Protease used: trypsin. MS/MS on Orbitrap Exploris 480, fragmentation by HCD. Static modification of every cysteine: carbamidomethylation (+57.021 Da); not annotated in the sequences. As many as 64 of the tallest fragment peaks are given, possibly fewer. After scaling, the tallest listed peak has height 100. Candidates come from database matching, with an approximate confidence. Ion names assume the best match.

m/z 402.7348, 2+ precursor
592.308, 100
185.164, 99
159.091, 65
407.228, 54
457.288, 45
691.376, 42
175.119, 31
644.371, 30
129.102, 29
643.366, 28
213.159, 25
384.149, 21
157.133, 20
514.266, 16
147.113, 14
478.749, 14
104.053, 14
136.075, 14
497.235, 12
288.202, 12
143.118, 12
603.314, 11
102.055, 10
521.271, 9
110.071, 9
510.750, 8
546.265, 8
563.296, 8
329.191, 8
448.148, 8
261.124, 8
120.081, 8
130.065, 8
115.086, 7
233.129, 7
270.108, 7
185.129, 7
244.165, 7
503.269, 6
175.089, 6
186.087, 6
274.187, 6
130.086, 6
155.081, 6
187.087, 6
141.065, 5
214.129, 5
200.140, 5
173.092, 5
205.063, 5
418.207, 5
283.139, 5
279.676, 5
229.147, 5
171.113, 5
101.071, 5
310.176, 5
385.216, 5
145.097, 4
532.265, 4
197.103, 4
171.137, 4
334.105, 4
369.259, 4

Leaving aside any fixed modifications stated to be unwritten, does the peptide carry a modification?
No, nothing to report.

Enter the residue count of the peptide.
Residues: 7.

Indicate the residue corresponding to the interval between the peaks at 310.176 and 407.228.
Here the gap is 97.052, a match for proline (P) with its residue mass of 97.053.

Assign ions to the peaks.
y1-H2O at 129.102, y1-NH3 at 130.086, imm Y at 136.075, y1 at 147.113, a2 at 185.164, b2 at 213.159, internal-ANP at 283.139, y2 at 310.176, y3 at 407.228, y4 at 521.271, y5 at 592.308, y6 at 691.376

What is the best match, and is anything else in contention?
LVANPYK
Assignment confidence: 99%
Probable co-eluting peptide: M[+15.9949]GENIWGRPK [z=3] - b2 at 205.063, y2 at 244.165, b3 at 334.105, b4 at 448.148, y4 at 457.288, y5 at 643.366